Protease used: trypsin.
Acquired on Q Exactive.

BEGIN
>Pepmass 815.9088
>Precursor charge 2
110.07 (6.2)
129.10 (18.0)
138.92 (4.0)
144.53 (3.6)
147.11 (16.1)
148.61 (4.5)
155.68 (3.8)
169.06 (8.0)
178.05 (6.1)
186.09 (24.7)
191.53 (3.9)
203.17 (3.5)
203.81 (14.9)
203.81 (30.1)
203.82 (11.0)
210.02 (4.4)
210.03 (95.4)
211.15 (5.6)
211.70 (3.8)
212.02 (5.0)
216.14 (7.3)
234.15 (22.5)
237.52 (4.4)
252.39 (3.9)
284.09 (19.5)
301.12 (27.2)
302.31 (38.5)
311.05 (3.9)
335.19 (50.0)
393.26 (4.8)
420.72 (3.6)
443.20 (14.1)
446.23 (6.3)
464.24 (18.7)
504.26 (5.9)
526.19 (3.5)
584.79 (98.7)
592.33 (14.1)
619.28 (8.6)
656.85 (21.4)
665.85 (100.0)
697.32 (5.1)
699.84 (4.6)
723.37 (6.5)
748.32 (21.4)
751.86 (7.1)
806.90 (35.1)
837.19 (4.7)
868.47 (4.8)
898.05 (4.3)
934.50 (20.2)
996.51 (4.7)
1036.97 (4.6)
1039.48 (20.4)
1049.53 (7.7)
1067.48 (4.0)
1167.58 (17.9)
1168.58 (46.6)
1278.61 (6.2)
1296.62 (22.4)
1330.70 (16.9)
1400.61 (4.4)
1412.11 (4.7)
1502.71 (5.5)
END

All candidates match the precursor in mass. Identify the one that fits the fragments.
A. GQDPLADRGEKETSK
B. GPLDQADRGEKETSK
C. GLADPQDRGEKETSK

A: GQDPLADRGEKETSK. Matched b and y ions by option: 16 for A, 11 for B and 11 for C.

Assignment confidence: 0.99
Fragment assignments:
y1-18 129.10
y1 147.11
b2-17 169.06
b2 186.09
internal-PL 211.15
y2-18 216.14
y2 234.15
b3-17 284.09
b3 301.12
y3 335.19
y4-18 446.23
y4 464.24
y5 592.33
y12-18^2 656.85
y12^2 665.85
b7 697.32
y13^2 723.37
prec-18^2 806.90
y8 934.50
b10 1039.48
y9 1049.53
b11 1167.58
b12-18 1278.61
b12 1296.62
y12 1330.70